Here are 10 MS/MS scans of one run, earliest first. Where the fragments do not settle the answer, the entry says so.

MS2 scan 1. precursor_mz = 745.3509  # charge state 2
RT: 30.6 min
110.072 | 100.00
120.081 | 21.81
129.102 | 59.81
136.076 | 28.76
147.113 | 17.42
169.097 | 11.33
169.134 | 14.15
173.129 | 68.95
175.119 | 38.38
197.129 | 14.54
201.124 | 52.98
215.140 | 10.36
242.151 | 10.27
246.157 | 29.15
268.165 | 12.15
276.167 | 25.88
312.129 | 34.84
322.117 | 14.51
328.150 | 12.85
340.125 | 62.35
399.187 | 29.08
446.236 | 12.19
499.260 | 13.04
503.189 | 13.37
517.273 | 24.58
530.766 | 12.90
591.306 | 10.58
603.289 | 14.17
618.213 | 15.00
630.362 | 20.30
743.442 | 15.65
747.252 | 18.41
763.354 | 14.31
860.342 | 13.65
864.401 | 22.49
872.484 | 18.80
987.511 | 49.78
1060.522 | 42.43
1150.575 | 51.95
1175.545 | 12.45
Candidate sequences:
- (fo)-SSHYDELLAAEAR: 75%
- S(fo)SHYDELLAAEAR: 5%
- SS(fo)HYDELLAAEAR: 5%
Positional isomers that this scan does not fully resolve.
Source protein: Staphylococcal nuclease domain-containing protein 1 (Snd1, Q78PY7)
Position in protein: 473-485
Ions assigned (best match):
110.07	imm(H)
136.08	imm(Y)
175.12	y1
246.16	y2
312.13	a3
322.12	b3-H2O
340.13	b3
446.24	y4
499.26	y5-H2O
503.19	b4
517.27	y5
618.21	b5
630.36	y6
743.44	y7
747.25	b6
860.34	b7
872.48	y8
987.51	y9
1150.58	y10

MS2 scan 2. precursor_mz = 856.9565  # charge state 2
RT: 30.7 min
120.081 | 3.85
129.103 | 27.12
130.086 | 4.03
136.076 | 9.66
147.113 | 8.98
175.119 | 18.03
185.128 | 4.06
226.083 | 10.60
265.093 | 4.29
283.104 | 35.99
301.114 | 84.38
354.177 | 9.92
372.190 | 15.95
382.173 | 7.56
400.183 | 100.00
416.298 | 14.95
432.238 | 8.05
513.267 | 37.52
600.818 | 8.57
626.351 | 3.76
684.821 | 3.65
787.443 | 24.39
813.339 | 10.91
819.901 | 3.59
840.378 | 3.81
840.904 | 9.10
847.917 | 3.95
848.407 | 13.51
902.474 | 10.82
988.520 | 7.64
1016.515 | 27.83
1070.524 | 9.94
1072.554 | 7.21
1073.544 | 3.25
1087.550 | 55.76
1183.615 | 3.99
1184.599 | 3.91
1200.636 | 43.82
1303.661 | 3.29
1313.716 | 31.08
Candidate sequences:
- (fo)-NTGVILANDANADRLK: 90%
Source protein: 28S rRNA (cytosine-C(5))-methyltransferase (Nop2, Q922K7)
Position in protein: 393-408
Ions assigned:
129.10	y1-H2O
130.09	y1-NH3
147.11	y1
185.13	internal LA
226.08	b2-H2O
283.10	b3-H2O
301.11	b3
372.19	a4
382.17	b4-H2O
400.18	b4
416.30	y3
513.27	b5
600.82	y11^2
626.35	b6
787.44	y7
902.47	y8
1016.52	y9
1070.52	y10-NH3
1087.55	y10
1183.62	y11-NH3
1200.64	y11
1313.72	y12

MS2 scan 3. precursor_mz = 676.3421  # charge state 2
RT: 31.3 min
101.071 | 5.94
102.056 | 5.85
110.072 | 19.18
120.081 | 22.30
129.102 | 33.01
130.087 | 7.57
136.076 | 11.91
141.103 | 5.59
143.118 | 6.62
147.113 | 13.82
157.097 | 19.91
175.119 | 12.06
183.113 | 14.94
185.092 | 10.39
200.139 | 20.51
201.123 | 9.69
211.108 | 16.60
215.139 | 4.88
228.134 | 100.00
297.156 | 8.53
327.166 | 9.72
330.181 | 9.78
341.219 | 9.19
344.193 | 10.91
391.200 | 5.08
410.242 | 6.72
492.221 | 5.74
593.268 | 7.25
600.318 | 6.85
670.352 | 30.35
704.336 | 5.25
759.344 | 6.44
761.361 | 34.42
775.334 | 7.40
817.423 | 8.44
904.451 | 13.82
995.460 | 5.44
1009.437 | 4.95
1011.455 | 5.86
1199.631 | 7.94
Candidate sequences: no peptide assigned

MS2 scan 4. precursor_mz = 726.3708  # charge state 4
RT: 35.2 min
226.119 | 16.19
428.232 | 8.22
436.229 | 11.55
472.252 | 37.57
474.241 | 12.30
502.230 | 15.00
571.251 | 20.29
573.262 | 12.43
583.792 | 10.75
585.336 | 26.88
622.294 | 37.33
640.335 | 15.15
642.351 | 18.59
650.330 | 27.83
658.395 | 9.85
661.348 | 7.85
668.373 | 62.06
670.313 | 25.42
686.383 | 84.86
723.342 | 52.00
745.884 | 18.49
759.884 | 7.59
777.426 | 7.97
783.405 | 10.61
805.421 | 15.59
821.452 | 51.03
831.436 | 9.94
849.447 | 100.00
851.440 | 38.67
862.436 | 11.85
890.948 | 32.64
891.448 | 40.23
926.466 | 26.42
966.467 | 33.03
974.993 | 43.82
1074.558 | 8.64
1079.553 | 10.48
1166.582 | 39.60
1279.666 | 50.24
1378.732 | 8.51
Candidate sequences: no peptide assigned

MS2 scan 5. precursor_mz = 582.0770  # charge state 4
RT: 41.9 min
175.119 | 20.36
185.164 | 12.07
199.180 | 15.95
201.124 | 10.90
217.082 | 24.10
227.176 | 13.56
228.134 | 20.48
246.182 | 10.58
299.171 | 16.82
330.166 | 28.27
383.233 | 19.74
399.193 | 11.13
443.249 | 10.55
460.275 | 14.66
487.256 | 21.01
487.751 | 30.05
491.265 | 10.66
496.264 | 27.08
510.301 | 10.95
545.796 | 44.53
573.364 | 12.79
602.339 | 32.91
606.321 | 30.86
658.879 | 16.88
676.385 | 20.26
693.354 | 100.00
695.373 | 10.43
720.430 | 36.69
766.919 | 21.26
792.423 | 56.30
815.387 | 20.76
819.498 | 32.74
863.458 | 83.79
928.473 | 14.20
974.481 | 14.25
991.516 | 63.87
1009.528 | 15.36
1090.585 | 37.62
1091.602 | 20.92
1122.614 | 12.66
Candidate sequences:
- KK(fo)PAGPSVSELIVQAVSSSKER: 50%
- (fo)-KKPAGPSVSELIVQAVSSSKER: 20%
- K(fo)KPAGPSVSELIVQAVSSSKER: 15%
Positional isomers that this scan does not fully resolve.
Source protein: Histone H1.1 (H1-1, P43275)
Position in protein: 35-56
Ions assigned (best match):
175.12	y1
199.18	internal LI-CO
217.08	internal SE
227.18	internal LI
228.13	internal VQ
299.17	internal VQA
330.17	internal SEL
443.25	internal SELI
487.26	y9-H2O^2
487.75	y9-NH3^2
496.26	y9^2
510.30	b5
545.80	y10^2
602.34	y11^2
606.32	y5
658.88	y12^2
693.35	y6
766.92	y14^2
792.42	y7
863.46	y8
991.52	y9
1009.53	b10
1090.59	y10
1122.61	b11

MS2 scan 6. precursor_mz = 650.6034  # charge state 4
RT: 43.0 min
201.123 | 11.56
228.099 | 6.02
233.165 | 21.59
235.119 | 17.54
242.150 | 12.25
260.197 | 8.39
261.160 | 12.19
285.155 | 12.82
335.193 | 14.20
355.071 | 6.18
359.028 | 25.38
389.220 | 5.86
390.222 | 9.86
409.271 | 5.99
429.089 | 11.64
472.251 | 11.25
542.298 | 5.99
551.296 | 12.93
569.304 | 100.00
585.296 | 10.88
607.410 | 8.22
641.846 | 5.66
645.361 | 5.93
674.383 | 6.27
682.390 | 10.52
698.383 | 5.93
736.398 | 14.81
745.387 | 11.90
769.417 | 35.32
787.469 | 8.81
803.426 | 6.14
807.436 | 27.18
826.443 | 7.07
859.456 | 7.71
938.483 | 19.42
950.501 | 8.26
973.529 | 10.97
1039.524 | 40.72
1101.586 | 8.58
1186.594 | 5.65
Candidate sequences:
- (carb)-TTTGNKVFGALKGAVDGGLSIPHSTK: 40%
Ions assigned:
201.12	internal LS
228.10	b2-H2O
235.12	internal PH
242.15	internal GAL
285.16	y5^2
335.19	y3
389.22	internal FGAL
472.25	y4
551.30	y5-H2O
569.30	y5
682.39	y6
736.40	b15-NH3^2
745.39	b7
769.42	y7
859.46	b18^2
950.50	b20-H2O^2

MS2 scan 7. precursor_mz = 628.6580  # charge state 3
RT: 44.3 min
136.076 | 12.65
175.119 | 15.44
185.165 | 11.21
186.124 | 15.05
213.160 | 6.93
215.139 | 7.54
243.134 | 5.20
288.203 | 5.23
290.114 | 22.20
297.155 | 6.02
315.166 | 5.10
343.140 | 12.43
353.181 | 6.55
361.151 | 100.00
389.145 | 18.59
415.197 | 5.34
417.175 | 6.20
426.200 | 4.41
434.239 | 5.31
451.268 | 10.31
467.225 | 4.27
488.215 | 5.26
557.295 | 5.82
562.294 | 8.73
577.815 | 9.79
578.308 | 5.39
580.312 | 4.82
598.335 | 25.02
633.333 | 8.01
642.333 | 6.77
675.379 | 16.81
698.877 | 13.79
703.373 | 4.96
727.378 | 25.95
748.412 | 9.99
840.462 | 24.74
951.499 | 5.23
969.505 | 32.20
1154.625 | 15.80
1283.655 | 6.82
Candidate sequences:
- AD(-h2o)GYVLEGKELEFYLR: 85%
Source protein: Small ribosomal subunit protein eS8 (Rps8, P62242)
Position in protein: 185-200
Ions assigned:
136.08	imm(Y)
175.12	y1
185.17	internal VL-CO
186.12	internal GK
213.16	internal VL
215.14	internal LE-CO
243.13	internal LE
288.20	y2
297.16	internal EGK-H2O
315.17	internal EGK
361.15	a4
389.15	b4
417.18	internal D(-h2o)GYV
434.24	y3-NH3
451.27	y3
488.22	b5
577.82	y9^2
598.34	y4
633.33	y10-H2O^2
642.33	y10^2
698.88	y11^2
727.38	y5
748.41	y12^2
840.46	y6
951.50	y7-H2O
969.51	y7
1154.63	y9
1283.66	y10

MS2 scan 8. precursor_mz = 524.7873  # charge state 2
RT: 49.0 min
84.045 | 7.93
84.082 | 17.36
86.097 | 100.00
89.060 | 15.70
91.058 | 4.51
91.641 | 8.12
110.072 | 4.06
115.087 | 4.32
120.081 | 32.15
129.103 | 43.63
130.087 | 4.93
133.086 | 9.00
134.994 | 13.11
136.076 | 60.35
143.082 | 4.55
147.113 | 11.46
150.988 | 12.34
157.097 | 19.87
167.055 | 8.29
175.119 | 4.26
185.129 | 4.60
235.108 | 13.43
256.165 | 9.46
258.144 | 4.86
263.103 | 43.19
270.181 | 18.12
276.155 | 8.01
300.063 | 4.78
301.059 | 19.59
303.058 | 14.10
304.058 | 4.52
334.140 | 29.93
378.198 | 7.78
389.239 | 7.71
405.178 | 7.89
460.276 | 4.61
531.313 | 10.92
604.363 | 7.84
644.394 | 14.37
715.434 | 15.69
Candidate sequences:
- (fo)-AYAALAALEK: 85%
Source protein: Interleukin enhancer-binding factor 3 (Ilf3, Q9Z1X4)
Position in protein: 578-587
Ions assigned:
84.05	imm(E-H2O)
84.08	imm(K-NH3)
86.10	imm(L/I)
115.09	internal AA-CO
129.10	y1-H2O
130.09	y1-NH3
136.08	imm(Y)
143.08	internal AA
147.11	y1
185.13	internal AL
235.11	a2
256.17	internal AAL
258.14	y2-H2O
263.10	b2
276.16	y2
334.14	b3
389.24	y3
405.18	b4
460.28	y4
531.31	y5
644.39	y6
715.43	y7

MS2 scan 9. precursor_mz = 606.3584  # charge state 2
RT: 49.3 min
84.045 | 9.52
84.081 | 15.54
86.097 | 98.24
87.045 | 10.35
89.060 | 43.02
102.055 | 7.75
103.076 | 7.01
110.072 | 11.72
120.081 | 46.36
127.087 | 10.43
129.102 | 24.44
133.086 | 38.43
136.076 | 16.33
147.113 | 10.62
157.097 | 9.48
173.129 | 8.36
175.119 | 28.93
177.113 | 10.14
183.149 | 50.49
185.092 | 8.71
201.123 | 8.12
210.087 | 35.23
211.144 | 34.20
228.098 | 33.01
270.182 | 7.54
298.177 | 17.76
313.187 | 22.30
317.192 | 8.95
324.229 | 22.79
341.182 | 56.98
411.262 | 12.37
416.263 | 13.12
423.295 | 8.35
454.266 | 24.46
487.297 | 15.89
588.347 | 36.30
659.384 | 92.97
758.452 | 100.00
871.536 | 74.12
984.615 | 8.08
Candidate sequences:
- (carb)-SPILVATAVAAR: 90%
Ions assigned:
86.10	imm(L/I)
175.12	y1
183.15	internal PI-CO
210.09	b2-H2O
211.14	internal PI
228.10	b2
313.19	a3
317.19	y3
324.23	internal PIL
341.18	b3
416.26	y4
423.30	internal PILV
454.27	b4
487.30	y5
588.35	y6
659.38	y7
758.45	y8
871.54	y9
984.62	y10

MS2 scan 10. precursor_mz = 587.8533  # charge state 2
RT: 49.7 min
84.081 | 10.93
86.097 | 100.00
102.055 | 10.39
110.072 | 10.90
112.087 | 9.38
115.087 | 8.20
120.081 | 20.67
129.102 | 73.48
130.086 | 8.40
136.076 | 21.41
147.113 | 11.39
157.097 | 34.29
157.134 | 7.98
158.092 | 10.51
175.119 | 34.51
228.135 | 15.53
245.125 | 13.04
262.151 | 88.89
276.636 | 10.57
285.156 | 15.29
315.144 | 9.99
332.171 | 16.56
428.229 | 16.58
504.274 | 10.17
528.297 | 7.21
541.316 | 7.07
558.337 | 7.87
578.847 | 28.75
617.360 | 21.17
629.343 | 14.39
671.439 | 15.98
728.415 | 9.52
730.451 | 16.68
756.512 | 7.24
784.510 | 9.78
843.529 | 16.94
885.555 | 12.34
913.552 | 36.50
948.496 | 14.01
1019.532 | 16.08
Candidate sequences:
- (fo)-FRLILIESR: 90%
Source protein: Small ribosomal subunit protein uS15 (Rps13, P62301)
Position in protein: 113-121
Ions assigned:
86.10	imm(L/I)
102.06	imm(E)
112.09	imm(R-NH3)
120.08	imm(F)
158.09	y1-NH3
175.12	y1
245.13	y2-NH3
262.15	y2
315.14	b2-NH3
332.17	b2
428.23	b3-NH3
504.27	y4
541.32	b4-NH3
558.34	b4
578.85	parent-H2O^2
617.36	y5
730.45	y6
756.51	a6
784.51	b6
843.53	y7
885.56	a7
913.55	b7

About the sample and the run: The analysed material came from Mus musculus. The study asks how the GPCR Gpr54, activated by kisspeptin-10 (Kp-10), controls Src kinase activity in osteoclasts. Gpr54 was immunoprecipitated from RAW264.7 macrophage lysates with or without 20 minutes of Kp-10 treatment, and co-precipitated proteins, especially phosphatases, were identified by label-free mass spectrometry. The peptides result from digestion with trypsin. Mass spectrometer: Q Exactive. Fragmentation method: HCD.